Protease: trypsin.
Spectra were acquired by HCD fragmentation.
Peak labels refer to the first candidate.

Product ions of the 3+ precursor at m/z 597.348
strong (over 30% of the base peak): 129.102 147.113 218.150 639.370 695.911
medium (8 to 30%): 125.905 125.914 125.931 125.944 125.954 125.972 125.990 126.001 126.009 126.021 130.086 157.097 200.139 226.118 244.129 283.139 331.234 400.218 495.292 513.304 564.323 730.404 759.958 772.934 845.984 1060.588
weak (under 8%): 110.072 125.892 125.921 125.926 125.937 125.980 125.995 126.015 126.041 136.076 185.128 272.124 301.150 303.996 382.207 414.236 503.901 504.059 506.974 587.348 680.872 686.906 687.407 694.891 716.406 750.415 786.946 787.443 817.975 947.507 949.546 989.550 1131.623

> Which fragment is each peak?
{"129.10": "a2", "130.09": "y1-NH3", "136.08": "Y immonium", "147.11": "y1", "157.10": "b2", "185.13": "internal IA", "200.14": "y2-H2O", "218.15": "y2", "244.13": "a3", "272.12": "b3", "301.15": "internal GDK", "331.23": "y3", "382.21": "b4-H2O", "400.22": "b4", "414.24": "internal GDKI", "495.29": "b5-H2O", "506.97": "y14+++", "513.30": "b5", "564.32": "y16+++", "587.35": "y6", "639.37": "y12++", "686.91": "y13-H2O++", "687.41": "y13-H2O++ isotope", "694.89": "b13++", "695.91": "y13++", "730.40": "b14++", "750.42": "y7", "759.96": "y14++", "786.95": "b15++", "787.44": "b15++ isotope", "845.98": "y16++", "949.55": "y9"}

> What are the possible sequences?
VGDKIATRKAYGQALAK (99%)